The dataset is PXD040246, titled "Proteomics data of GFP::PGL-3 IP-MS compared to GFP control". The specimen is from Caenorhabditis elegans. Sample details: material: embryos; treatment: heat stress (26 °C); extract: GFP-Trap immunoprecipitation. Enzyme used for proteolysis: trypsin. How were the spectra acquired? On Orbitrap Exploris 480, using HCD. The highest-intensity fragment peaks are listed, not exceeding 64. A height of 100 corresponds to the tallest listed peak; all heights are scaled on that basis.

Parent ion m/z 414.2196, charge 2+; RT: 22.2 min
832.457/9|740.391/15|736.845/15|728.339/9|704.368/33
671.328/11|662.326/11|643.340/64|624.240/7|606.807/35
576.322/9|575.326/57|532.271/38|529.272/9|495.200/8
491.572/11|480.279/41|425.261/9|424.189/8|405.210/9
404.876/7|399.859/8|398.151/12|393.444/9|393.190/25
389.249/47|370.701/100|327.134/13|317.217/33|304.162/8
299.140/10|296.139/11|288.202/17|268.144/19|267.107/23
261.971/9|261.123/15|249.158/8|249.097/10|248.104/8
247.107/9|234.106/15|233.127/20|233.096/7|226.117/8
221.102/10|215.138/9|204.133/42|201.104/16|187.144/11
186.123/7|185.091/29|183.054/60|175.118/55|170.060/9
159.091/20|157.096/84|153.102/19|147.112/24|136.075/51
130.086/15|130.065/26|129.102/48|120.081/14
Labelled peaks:
  129.102 y1-18
  130.086 y1-17
  136.075 immonium Y
  147.112 y1
  157.096 a2
  185.091 b2
  186.123 y2-18
  204.133 y2
  317.217 y3
  370.701 y6(2+)
  405.210 parent-18(2+)
  480.279 y4
  643.340 y5
  740.391 y6
Match: SPYYLGK (very strong)
Mods: none | Monoisotopic mass: 826.4225 Da | Precursor mass error: +2.6 ppm | Protein's organism: Caenorhabditis elegans | Precursor neutral mass: 826.425 Da | Order not shown by the fragments: none